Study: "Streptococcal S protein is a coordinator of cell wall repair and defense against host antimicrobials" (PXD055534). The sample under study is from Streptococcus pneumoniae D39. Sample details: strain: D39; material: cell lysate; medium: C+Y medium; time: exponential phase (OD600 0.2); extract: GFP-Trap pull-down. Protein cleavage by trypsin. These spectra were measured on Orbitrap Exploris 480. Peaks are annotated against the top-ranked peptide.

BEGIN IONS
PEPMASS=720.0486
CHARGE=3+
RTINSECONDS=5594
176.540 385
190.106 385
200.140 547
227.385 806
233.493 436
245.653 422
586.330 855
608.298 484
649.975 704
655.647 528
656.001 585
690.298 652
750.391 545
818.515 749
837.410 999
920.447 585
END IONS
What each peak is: 608.298 -> y5+ | 750.391 -> y7+ | 818.515 -> b7+ | 837.410 -> y8+ | 920.447 -> y9-CH4SO+
ID: KHNIIVLAEGVM[Oxidation]SAAEFGQK - 60%; something unlisted - 40%